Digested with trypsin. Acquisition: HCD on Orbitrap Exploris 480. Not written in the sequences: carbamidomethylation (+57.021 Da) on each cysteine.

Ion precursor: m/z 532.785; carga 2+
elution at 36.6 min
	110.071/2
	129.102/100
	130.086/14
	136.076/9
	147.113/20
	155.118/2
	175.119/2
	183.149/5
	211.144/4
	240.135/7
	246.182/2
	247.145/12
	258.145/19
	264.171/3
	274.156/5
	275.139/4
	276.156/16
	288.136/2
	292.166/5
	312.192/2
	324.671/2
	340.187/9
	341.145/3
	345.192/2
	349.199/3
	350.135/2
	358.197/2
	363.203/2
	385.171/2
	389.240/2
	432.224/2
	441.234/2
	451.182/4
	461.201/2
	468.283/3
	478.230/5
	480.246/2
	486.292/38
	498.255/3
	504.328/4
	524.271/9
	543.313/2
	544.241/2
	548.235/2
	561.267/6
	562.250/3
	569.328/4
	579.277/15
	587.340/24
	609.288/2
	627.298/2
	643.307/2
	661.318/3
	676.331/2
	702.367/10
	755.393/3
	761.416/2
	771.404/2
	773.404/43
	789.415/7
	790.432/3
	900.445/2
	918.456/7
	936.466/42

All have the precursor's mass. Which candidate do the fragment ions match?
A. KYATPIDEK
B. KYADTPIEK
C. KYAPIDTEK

The answer is B. Count of matched b and y ions: 9 for A, 15 for B and 9 for C.

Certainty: near certain
Explained peaks: 147.113 is y1, 276.156 is y2, 389.240 is y3, 486.292 is y4, 587.340 is y5, 702.367 is y6, 773.404 is y7, 936.466 is y8, 292.166 is b2, 363.203 is b3, 478.230 is b4, 579.277 is b5, 676.331 is b6, 789.415 is b7, 918.456 is b8, 129.102 is y1-H2O, 130.086 is y1-NH3, 258.145 is y2-H2O, 468.283 is y4-H2O, 569.328 is y5-H2O, 755.393 is y7-H2O, 274.156 is b2-H2O, 275.139 is b2-NH3, 345.192 is b3-H2O, 461.201 is b4-NH3, 561.267 is b5-H2O, 562.250 is b5-NH3, 771.404 is b7-H2O, 900.445 is b8-H2O, 264.171 is a2, 761.416 is a7, 524.271 is parent-NH3++, 183.149 is internal PI-CO, 211.144 is internal PI, 312.192 is internal TPI, 340.187 is internal PIE, 350.135 is internal YAD, 385.171 is internal ADTP, 441.234 is internal TPIE, 451.182 is internal YADT, 136.076 is imm Y